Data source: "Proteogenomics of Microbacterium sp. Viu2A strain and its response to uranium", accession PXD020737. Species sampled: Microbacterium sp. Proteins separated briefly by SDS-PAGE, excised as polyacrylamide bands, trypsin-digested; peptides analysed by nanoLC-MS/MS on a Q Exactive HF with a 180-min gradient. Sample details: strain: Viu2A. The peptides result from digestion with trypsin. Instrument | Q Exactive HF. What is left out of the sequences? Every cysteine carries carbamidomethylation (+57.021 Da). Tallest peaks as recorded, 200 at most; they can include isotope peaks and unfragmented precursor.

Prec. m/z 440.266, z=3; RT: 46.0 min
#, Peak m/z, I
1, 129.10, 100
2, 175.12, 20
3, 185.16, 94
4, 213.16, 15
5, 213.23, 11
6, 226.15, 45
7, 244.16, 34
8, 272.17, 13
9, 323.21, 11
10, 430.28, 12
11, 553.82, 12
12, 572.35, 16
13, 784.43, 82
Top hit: IVPPKPDAAAALR
Assignment confidence: 90%
Alternatives: none
Elemental formula: C60H103N17O16 | Intensity explained: 66% | Bonds covered: 5 of 12 | Protein: Beta-propeller fold lactonase family protein (PWF71_00485, A0AAJ6AQZ8) | Order taken from the database: I1-V2, P3-K5, P6-D7, A10-L12
Peak labels:
y1 +R: 175.12
y4 +AAL: 430.28
y6 +AA: 572.35
y8 +PD: 784.43
y11^2 +PPK: 553.82
b2 +IV: 213.16
a2: 185.16
int(PK): 226.15
int(PPK): 323.21